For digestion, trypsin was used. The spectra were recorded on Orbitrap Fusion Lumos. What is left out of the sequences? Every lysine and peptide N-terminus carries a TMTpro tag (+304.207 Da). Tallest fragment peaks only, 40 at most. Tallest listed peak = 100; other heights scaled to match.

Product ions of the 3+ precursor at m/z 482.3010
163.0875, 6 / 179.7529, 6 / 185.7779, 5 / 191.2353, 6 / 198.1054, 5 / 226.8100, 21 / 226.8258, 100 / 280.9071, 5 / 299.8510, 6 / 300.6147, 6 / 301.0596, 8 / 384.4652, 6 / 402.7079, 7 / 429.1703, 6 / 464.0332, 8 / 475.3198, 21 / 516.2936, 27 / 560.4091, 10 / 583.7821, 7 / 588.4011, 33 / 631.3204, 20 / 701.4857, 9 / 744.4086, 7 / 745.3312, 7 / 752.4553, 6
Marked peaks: 516.29 -> y4+, 631.32 -> y5+, 744.41 -> y6+, 475.32 -> b2+, 588.40 -> b3+, 701.49 -> b4+, 560.41 -> a3+
Leading candidate: IGLLLDMPLR 99%
PTMs: only the fixed ones | Chemical formula: C60[13C]7H118N14[15N]2O16S | Monoisotopic mass: 1443.8808 Da | Mass error: +0.3 ppm | Bond coverage: 5 of 9 | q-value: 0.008 | Observed mass: 1443.881 Da | Stretches of unproven order: I1-G2, M7-R10